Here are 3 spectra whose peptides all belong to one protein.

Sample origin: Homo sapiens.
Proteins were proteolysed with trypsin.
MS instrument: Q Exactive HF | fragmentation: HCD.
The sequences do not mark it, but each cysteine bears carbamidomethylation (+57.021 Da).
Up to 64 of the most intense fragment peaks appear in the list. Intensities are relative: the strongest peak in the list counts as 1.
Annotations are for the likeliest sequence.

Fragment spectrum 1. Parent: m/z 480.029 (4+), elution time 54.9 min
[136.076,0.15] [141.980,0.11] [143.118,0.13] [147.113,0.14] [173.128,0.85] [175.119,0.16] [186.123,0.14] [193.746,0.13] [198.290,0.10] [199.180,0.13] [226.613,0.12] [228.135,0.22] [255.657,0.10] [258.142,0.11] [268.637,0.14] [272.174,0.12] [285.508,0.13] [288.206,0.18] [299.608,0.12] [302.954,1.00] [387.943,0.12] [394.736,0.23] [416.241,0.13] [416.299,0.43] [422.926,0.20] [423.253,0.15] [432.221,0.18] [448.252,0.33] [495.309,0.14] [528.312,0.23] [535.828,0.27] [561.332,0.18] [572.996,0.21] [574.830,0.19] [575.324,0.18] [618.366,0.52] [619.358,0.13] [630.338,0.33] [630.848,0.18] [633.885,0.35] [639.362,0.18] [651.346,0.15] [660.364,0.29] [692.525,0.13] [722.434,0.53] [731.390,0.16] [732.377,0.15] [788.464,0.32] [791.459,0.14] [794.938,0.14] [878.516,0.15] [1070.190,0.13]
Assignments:
y1: 147.113
y3: 416.299
y5: 660.364
y6: 788.464
y6^2: 394.736
y9^2: 574.830
y13^2: 794.938
y14^3: 572.996
b5: 528.312
y10-17^2: 630.338
b5-18^2: 255.657
a2: 173.128
What it could be:
1) SIKAQLQNFVKEDLRK (confidence 0.99)

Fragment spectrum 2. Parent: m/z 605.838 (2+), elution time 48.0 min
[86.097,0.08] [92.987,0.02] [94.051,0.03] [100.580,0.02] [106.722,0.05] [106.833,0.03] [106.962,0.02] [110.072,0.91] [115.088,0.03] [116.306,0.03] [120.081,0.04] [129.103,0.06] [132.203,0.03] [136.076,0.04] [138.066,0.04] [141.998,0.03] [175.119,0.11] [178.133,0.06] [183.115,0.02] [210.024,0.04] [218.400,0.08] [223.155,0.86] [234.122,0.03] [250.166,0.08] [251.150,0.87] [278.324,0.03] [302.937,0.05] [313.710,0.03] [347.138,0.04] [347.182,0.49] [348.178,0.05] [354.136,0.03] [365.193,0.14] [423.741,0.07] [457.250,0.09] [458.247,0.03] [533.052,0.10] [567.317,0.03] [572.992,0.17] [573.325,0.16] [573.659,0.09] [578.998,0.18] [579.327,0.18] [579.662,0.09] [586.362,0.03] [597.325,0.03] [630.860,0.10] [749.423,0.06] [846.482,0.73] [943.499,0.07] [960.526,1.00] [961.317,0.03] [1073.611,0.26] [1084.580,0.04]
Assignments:
y1: 175.119
y4: 579.327
y6: 749.423
y7: 846.482
y7^2: 423.741
y8: 960.526
y9: 1073.611
b2: 251.150
b3: 365.193
y8-17: 943.499
b3-18: 347.182
a2: 223.155
p-17^2: 597.325
immonium L/I: 86.097
immonium H: 110.072
immonium Y: 136.076
What it could be:
1) HLNPGLQLYR (confidence 0.99)

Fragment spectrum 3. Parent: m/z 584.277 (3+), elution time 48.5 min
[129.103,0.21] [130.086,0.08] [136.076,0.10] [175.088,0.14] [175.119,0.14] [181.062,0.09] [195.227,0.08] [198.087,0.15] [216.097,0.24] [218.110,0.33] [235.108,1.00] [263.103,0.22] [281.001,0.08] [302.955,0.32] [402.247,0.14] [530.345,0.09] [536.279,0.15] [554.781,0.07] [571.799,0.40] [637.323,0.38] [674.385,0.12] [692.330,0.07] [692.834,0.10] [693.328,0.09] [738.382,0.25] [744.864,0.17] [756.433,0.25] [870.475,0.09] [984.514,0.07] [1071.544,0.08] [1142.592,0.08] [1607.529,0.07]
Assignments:
y1: 175.119
y3: 402.247
y4: 530.345
y6: 756.433
y7: 870.475
y8: 984.514
y9: 1071.544
y9^2: 536.279
y10: 1142.592
y10^2: 571.799
y11^2: 637.323
y13^2: 744.864
b2: 263.103
y12-17^2: 692.834
a2: 235.108
int(SQ-18): 198.087
int(SQ): 216.097
What it could be:
1) DFSQMASNNPEKLNR (confidence 0.99)

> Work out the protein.
Arf-GAP with coiled-coil, ANK repeat and PH domain-containing protein 2 (ACAP2, Q15057).

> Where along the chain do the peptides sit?
SIKAQLQNFVKEDLRK (104-119), HLNPGLQLYR (603-612), DFSQMASNNPEKLNR (756-770).

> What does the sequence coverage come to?
Residues covered: 41; residues in the protein: 778; coverage: 5%.